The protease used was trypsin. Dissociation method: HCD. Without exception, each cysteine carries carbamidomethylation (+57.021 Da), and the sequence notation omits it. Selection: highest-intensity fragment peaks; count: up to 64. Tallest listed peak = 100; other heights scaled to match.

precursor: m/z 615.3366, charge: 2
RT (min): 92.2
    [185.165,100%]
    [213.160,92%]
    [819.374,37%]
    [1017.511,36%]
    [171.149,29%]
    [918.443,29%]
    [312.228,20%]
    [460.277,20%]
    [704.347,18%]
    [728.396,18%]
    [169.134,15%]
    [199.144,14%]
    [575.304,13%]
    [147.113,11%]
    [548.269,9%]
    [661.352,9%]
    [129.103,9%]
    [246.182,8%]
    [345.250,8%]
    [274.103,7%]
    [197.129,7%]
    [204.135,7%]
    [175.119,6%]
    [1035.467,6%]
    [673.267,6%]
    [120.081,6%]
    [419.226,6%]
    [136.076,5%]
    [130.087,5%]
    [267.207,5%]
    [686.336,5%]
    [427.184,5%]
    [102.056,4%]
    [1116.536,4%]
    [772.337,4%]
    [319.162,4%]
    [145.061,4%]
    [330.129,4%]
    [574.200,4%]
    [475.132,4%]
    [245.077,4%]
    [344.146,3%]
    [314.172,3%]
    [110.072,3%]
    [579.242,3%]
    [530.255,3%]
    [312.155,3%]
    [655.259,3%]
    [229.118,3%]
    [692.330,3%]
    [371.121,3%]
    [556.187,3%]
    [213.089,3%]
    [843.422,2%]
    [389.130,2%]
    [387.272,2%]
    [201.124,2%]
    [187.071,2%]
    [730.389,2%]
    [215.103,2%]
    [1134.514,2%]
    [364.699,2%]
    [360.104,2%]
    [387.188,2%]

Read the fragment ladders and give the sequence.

With m/z 615.3366 and charge 2+, the precursor has a neutral mass of 1228.659 Da.

y series | from C-terminus | start H2O + H+ (19.018):
y1 147.113: +128.095 = K
y2 246.182: +99.069 = V
y3 345.250: +99.068 = V
y4 460.277: +115.027 = D
y5 575.304: +115.027 = a gap consistent with D
y6 704.347: +129.043 = E
y7 819.374: +115.027 = D
y8 918.443: +99.069 = V
y9 1017.511: +99.068 = V
Delta (MH+ - last y): 212.15 = a gap that may be L/I + V (this step gives no order)

Take a proton (1.007) as the start and read the b series from the N-terminus:
b2 213.160: +212.153 = a gap that may be L/I + V (this step gives no order)
b3 312.228: +99.068 = V

Combined: [212.153]VVDE[115.027]DVVK. These steps give only the mass of each gap.

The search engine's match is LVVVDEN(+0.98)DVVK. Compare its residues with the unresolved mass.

- LV: calculated 212.152, observed 212.153
- N(+0.98): calculated 115.027, observed 115.027
Calculated mass 1228.655 Da; observed 1228.659 Da.

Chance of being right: 99%
Identified fragments: 185.165 [a2]; 213.160 [b2]; 819.374 [y7]; 1017.511 [y9]; 171.149 [int. VV-CO]; 918.443 [y8]; 312.228 [b3]; 460.277 [y4]; 704.347 [y6]; 199.144 [int. VV]; 575.304 [y5]; 147.113 [y1]; 129.103 [y1-H2O]; 246.182 [y2]; 345.250 [y3]; 130.087 [y1-NH3]; 686.336 [y6-H2O]; 102.056 [immonium E]; 330.129 [int. N(+0.98)DV]; 475.132 [int. DEN(+0.98)D]; 245.077 [int. DE]; 344.146 [int. VDE]; 314.172 [int. VVD]; 215.103 [int. VD]; 360.104 [int. DEN(+0.98)]